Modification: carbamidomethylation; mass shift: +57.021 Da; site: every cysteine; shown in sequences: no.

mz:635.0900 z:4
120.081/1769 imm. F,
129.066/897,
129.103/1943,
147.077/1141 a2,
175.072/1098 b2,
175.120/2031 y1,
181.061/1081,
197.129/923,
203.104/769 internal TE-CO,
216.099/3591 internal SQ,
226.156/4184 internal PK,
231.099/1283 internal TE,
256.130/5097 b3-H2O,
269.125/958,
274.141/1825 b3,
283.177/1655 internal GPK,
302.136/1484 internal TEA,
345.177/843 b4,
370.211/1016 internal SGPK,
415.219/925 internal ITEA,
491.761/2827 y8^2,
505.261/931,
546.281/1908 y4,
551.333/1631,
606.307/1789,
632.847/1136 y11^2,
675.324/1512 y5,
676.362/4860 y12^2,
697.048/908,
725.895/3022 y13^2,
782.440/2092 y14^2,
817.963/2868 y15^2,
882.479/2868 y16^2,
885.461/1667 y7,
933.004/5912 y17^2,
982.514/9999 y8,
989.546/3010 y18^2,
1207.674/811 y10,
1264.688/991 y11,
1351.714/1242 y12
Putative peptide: SSVASQITEALVSGPKPPIESHFR
Match confidence: 99%
PTMs: none; Monoisotopic mass: 2536.3286 Da; Precursor error: +0.9 ppm; Bond coverage: 17 of 23; Order not fixed by the main ion series: S5-Q6, P15-K16, P18-I19, S21-F23

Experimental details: Derived from Homo sapiens. The fragments were produced by HCD.